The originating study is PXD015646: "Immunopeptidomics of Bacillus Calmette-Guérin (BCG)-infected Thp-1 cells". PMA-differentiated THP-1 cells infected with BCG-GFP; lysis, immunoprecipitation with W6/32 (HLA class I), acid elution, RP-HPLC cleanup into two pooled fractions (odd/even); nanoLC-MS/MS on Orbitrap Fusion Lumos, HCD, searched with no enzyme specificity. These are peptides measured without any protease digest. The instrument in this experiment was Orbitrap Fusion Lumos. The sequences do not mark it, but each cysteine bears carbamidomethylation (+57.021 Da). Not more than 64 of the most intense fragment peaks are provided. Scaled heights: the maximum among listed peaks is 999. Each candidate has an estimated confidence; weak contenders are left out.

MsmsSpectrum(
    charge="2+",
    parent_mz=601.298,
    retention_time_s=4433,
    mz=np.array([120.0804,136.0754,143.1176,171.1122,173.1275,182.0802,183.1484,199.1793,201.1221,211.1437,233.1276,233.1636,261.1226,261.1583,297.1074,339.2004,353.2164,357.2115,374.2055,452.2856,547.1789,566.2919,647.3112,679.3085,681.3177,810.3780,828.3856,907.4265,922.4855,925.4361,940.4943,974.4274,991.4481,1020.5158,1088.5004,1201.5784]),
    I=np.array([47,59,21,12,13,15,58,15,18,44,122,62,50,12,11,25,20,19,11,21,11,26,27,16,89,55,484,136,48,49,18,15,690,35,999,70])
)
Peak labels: immonium F at 120.0804; immonium Y at 136.0754; y1 at 182.0802; a2 at 183.1484; b2 at 211.1437; int(PY-28) at 233.1276; int(PY) at 261.1226; y2 at 297.1074; b3 at 374.2055; y4 at 566.2919; y5 at 681.3177; y6-18 at 810.3780; y6 at 828.3856; y7-17 at 974.4274; y7 at 991.4481; b8 at 1020.5158; y8 at 1088.5004; prec at 1201.5784
Sequence: LPYFDRLDY - 99%
Theoretical neutral mass: 1200.5815 Da
Matched intensity: 84%
Bond coverage: 7 of 8
Protein: NADH dehydrogenase [ubiquinone] iron-sulfur protein 2, mitochondrial (NDUFS2, O75306)
Protein positions: 133-141